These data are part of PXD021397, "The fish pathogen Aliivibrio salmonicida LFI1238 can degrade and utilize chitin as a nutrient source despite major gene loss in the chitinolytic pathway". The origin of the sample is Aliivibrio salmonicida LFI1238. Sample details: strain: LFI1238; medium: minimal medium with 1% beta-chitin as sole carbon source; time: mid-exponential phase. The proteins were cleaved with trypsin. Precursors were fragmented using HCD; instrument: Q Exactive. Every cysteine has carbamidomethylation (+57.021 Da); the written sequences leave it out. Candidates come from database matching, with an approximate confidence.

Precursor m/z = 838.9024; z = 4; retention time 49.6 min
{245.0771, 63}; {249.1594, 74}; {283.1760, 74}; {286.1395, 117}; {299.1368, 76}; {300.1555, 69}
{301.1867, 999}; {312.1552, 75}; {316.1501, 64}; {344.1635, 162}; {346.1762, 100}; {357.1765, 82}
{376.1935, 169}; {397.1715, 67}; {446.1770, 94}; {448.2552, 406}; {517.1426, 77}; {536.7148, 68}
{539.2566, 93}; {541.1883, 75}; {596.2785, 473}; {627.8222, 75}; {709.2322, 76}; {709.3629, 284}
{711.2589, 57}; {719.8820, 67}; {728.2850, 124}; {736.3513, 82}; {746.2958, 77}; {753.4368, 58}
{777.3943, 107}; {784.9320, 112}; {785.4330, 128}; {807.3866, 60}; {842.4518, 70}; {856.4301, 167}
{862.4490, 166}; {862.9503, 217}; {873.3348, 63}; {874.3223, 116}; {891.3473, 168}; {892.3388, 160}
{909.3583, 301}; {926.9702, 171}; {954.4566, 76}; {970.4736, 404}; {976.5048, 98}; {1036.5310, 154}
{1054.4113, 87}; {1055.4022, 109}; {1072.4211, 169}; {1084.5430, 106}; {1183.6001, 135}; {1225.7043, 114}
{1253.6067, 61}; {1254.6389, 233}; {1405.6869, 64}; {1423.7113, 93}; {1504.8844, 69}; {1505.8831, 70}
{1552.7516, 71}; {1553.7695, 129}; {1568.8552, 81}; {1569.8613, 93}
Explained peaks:
y3 +PGK 301.1867
y4 +F 448.2552
y8 842.4518
y10 +GH 1036.5310
y11 +F 1183.6001
y12 +A 1254.6389
y12++ 627.8222
y14++ +AI 719.8820
y15++ +D 777.3943
y17++ +GI 862.4490
y18++ +E 926.9702
y19++ +V 976.5048
y21++ +SE 1084.5430
y27+++ 970.4736
b7 746.2958
b8 +Y 909.3583
b9 +Y 1072.4211
y3-H2O 283.1760
b5-NH3 541.1883
b7-H2O 728.2850
b8-H2O 891.3473
b8-NH3 892.3388
b9-H2O 1054.4113
b9-NH3 1055.4022
internal VEG 286.1395
internal EGI 300.1555
internal SEV 316.1501
internal GIDA 357.1765
y17++ isotope 862.9503
Top candidate: QGEENSTYYLSEVEGIDAIAFGHSHAVFPGK
Match confidence: 0.99
Also possible: n/a
Monoisotopic mass: 3351.5684 Da; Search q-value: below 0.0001; Observed mass: 3351.580 Da